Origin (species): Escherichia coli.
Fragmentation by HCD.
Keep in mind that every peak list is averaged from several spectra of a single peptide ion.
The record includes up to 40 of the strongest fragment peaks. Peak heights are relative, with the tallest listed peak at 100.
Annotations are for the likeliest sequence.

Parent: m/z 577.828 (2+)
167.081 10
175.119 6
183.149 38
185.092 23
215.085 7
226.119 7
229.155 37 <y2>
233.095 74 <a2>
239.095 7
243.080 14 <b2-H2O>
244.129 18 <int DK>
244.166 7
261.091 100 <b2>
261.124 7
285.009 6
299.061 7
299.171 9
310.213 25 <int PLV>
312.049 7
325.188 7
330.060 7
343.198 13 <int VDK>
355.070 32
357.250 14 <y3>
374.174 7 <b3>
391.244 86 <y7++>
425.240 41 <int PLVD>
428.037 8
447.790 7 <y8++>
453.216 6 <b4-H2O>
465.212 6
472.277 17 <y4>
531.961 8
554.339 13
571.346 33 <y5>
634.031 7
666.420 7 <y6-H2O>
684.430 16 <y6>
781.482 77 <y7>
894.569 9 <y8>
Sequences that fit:
- EMLPLVDKPL (very high)
Mods: none
Elemental formula: C53H91N11O15S
Intensity explained: 72%
Cleavages seen: 7 of 9
Protein: UTP--glucose-1-phosphate uridylyltransferase (galU, P0AEP3)
Taxon: Escherichia coli